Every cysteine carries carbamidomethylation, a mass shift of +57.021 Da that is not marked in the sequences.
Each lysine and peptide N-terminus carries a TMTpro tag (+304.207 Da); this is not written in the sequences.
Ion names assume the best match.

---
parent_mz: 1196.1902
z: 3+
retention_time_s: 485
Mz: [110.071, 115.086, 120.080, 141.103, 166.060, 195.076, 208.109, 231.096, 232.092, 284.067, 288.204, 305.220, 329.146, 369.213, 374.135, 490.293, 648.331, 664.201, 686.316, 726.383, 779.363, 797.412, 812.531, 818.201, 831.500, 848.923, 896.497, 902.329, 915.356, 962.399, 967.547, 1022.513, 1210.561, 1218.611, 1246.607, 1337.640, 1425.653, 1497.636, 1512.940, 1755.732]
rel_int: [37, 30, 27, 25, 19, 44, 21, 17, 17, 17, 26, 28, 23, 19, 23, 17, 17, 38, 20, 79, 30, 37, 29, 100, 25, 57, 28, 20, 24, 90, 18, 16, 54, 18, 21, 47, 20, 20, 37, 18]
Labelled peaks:
726.383	y6
1337.640	b9
797.412	y7
779.363	b4
896.497	y8
288.204	y2
1497.636	b10
1755.732	b12
490.293	b2
Best candidate: GQCEEGLCVCEEGYQGPDCSAVAPPEDLR - 90%
Molecular formula: C140[13C]7H229N39[15N]2O55S4
Monoisotopic mass: 3585.5441 Da
Intensity explained: 24%
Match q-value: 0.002
Protein: Tenascin-R (TNR, Q92752)
Taxon: Homo sapiens
Neutral mass: 3585.549 Da
Order not fixed by the main ion series: G1-Q2, C3-E4, E5-V9, G13-A21, P24-D27, L28-R29

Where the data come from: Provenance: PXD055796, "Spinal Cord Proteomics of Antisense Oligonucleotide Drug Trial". Taxon: Homo sapiens. Sample conditions: run type: fraction series; material: spinal cord tissue; extract: high-pH reversed-phase peptide fraction; fraction: 25. Enzymatic digestion was performed using trypsin. Data were collected with HCD fragmentation on Orbitrap Astral.